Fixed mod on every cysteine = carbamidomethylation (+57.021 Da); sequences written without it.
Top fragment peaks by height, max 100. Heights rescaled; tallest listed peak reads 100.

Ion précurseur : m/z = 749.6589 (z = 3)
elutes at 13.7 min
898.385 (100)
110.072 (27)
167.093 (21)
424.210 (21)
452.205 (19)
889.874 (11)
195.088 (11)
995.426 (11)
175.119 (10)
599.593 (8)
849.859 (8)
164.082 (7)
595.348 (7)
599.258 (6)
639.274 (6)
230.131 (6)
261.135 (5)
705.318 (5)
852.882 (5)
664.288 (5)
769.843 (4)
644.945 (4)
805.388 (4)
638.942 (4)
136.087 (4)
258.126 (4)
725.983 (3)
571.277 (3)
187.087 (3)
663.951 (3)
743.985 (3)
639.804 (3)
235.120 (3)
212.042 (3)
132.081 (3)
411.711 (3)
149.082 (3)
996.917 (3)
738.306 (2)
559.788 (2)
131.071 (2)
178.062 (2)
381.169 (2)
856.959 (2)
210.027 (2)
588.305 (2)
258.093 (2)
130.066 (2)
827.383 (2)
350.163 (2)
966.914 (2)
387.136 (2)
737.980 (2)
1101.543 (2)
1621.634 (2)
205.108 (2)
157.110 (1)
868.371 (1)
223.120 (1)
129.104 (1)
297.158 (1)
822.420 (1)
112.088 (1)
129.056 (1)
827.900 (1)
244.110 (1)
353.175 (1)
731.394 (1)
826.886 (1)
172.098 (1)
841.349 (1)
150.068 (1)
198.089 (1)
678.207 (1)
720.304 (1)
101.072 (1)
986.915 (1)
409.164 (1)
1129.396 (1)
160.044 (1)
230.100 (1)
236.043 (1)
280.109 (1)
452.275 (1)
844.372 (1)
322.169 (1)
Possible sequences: {"AWGHPCEMCPAQPHPCRR": "99%"}
Elemental formula: C93H139N33O25S4 | Intensity explained: 74% | Cleavages seen: 12 of 17 | Source protein: Fibrillin-1 (FBN1, P35555) | Species: Homo sapiens
Fragment matches: 175.119: y1, 588.305: y4, 822.420: y6, 411.711: y6^2+, 559.788: y9^2+, 639.804: y10^2+, 705.318: y11^2+, 769.843: y12^2+, 849.859: y13^2+, 898.385: y14^2+, 966.914: y15^2+, 644.945: y15^3+, 995.426: y16^2+, 663.951: y16^3+, 725.983: y17^3+, 258.126: b2, 452.205: b4, 1129.396: b9, 157.110: y1-H2O, 571.277: y4-NH3, 805.388: y6-NH3, 1101.543: y9-NH3, 841.349: y13-NH3^2+, 889.874: y14-NH3^2+, 986.915: y16-NH3^2+, 230.131: a2, 424.210: a4, 743.985: p-NH3^3+, 167.093: internal-GH-CO, 195.088: internal-GH, 235.120: internal-HP, 244.110: internal-WG, 258.093: internal-PC, 297.158: internal-PAQ, 381.169: internal-WGH, 387.136: internal-PCE, 678.207: internal-PCEMC, 101.072: imm Q, 110.072: imm H, 112.088: imm R-NH3, 664.288: y16^3+ M+1

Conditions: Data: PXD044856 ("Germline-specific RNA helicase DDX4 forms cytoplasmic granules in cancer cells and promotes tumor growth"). The sample derives from Homo sapiens. Sample conditions: treatment: anti-DDX4 immunoprecipitation; extract: immunoprecipitate. The proteins had been digested by trypsin. The fragmentation method was HCD, and the measurements were made on LTQ Orbitrap Elite.